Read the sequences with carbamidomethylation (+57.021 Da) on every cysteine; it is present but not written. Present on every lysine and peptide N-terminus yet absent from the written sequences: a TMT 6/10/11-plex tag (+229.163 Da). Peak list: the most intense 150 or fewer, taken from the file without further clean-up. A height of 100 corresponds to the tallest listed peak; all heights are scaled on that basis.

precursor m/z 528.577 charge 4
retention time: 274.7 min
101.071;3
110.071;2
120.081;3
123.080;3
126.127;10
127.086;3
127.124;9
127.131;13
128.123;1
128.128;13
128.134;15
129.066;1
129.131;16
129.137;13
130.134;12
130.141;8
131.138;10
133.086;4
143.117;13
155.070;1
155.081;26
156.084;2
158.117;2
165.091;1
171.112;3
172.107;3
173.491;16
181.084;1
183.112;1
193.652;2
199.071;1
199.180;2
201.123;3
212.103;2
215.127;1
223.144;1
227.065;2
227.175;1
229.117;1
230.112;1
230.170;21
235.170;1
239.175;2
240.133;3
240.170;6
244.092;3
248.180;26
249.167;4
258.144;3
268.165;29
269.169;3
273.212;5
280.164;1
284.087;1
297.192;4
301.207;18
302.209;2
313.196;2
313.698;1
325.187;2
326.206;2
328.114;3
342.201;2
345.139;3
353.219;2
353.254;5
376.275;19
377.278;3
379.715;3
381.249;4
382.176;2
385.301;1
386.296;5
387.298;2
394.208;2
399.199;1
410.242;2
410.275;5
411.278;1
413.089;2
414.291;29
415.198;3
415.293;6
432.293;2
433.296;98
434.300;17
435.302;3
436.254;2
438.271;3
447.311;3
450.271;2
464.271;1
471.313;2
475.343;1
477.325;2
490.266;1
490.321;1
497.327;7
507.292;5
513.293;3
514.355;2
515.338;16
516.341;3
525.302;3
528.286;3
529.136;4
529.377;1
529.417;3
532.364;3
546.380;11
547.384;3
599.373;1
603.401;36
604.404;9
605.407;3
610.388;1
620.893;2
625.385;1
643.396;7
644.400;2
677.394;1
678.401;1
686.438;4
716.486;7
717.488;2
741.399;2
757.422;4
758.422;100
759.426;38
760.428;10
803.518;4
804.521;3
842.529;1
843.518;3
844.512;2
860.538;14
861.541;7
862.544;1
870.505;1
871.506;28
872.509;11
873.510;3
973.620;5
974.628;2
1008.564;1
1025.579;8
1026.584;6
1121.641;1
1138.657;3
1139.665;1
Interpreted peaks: y1 +K (376.275), y2 +G (433.296), y3 +L (546.380), y4 +G (603.401), y5 +L (716.486), y6 +S (803.518), y7 +G (860.538), y8 +L (973.620), y11²⁺ +PGL (620.893), b1 +A (301.207), b2 +I (414.291), b3 +T (515.338), b4 +Q (643.396), b5 +D (758.422), b6 +L (871.506), b8 +PG (1025.579), b9 +L (1138.657), y7-H2O (842.529), y7-NH3 (843.518), b3-H2O (497.327), b4-H2O (625.385), b5-NH3 (741.399), b9-NH3 (1121.641), a1 (273.212), a2 (386.296), int PG-CO (127.086), int GL-CO (143.117), int PG (155.081), int GL (171.112), int SL-H2O (183.112), int LL-CO (199.180), int SL (201.123), int TQ-H2O (212.103), int LL (227.175), int DL (229.117), int TQ (230.112), int LGS-H2O (240.133), int QD (244.092), int LGS (258.144), int LPG (268.165), int TQD (345.139), int LPGL (381.249), int PGLLG (438.271), int PGLLGS (525.302), Imm-Q (101.071), whole tag (230.170), tag reporter (126.127), tag reporter (127.124), tag reporter (127.131), tag reporter (128.123), tag reporter (128.128), tag reporter (128.134), tag reporter (129.131), tag reporter (129.137), tag reporter (130.134), tag reporter (130.141), tag reporter (131.138), int PG isotope (156.084), int LPG isotope (269.169), b1 isotope (302.209), y1 isotope (377.278), a2 isotope (387.298), b2 isotope (415.293), y2 isotope (434.300), y2 2nd isotope (435.302), b3 isotope (516.341), y3 isotope (547.384), y4 isotope (604.404), y4 2nd isotope (605.407), b4 isotope (644.400), y5 isotope (717.488), b5 isotope (759.426), b5 2nd isotope (760.428), y6 isotope (804.521), y7 isotope (861.541), y7 2nd isotope (862.544), b6 isotope (872.509), b6 2nd isotope (873.510), y8 isotope (974.628), b8 isotope (1026.584), b9 isotope (1139.665)
Interpretation: AITQDLPGLLGSLGLGK
Certainty: 99%
Matched intensity: 81%
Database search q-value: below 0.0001
Neutral mass: 2110.279 Da
Residues whose order the peaks leave open: P7-G8

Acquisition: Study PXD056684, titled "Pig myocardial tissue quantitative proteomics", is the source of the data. Species: Sus scrofa domesticus. Recorded for this sample: strain: Large White; material: myocardial tissue. The peptides come from proteins digested with trypsin. Mass spectrometer: Orbitrap Fusion. Fragmentation method: HCD.